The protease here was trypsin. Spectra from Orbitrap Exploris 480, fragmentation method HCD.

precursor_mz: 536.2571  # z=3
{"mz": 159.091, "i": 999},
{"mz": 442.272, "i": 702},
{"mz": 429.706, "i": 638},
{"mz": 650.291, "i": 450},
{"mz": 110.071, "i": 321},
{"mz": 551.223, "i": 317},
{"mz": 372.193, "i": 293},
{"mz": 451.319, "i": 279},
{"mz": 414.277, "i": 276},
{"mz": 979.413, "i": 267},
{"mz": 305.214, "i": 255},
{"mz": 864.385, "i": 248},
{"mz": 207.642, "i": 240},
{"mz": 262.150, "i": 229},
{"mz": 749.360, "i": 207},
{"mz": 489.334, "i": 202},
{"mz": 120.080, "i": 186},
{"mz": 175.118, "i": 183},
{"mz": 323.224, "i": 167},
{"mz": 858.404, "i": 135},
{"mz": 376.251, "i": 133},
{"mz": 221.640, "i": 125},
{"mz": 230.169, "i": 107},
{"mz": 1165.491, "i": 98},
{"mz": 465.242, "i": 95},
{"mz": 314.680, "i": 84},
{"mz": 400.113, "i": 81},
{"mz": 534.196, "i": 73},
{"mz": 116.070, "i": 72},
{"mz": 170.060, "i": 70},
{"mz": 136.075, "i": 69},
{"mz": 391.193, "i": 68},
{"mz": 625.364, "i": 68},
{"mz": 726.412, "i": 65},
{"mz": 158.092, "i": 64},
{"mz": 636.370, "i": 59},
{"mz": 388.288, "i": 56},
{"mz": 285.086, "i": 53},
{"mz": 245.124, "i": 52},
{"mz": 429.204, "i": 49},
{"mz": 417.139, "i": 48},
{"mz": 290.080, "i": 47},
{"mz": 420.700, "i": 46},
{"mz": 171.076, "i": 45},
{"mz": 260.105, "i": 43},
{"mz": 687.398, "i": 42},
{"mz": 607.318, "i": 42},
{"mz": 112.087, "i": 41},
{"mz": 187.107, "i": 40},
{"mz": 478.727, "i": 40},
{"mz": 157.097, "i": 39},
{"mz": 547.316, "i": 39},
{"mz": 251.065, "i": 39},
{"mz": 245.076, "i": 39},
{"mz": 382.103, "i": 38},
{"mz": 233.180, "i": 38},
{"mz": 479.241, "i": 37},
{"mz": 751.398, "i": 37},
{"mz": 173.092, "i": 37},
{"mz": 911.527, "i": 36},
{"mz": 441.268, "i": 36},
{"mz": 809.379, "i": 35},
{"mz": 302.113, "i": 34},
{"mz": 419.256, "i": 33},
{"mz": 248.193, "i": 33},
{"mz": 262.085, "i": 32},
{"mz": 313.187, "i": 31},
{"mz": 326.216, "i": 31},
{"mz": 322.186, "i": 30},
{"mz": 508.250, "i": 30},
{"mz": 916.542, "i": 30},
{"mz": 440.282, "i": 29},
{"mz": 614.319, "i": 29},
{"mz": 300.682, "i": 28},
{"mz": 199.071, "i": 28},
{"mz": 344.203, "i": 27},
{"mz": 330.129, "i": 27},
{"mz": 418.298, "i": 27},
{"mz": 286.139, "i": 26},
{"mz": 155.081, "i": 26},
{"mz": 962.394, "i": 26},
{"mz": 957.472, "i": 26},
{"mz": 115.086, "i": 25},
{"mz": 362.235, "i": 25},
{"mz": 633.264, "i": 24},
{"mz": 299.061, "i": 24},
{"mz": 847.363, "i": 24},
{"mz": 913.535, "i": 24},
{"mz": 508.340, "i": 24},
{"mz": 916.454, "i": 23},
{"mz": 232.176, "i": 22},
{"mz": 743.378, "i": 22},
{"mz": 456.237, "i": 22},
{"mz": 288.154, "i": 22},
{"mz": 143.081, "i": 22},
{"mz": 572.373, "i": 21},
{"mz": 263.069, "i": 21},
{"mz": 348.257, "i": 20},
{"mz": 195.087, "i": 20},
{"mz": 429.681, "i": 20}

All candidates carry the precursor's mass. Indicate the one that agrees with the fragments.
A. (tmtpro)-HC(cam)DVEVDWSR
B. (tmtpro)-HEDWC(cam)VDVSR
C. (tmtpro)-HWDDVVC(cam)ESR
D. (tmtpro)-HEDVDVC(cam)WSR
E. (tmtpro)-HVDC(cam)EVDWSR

The answer is (tmtpro)-HWDDVVC(cam)ESR, option C. Match counts for b and y ions: 5 for A, 5 for B, 18 for C, 5 for D and 5 for E.

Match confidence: confident
What each peak is: H immonium at 110.071, R-NH3 immonium at 112.087, y1-NH3 at 158.092, W immonium at 159.091, y1 at 175.118, b1²⁺ at 221.640, y2-NH3 at 245.124, int. VC(cam) at 260.105, int. C(cam)E-CO at 262.085, y2 at 262.150, int. C(cam)E at 290.080, int. WD at 302.113, cleaved tag at 305.214, b2²⁺ at 314.680, int. DDV at 330.129, b3²⁺ at 372.193, y3 at 391.193, a1 at 414.277, int. WDD at 417.139, b4-H2O²⁺ at 420.700, b4²⁺ at 429.706, b1 at 442.272, b5²⁺ at 479.241, y4-NH3 at 534.196, y4 at 551.223, y5-NH3 at 633.264, y5 at 650.291, b3 at 743.378, y6 at 749.360, y7-NH3 at 847.363, b4 at 858.404, y7 at 864.385, b5 at 957.472, y8-NH3 at 962.394, y8 at 979.413, y9 at 1165.491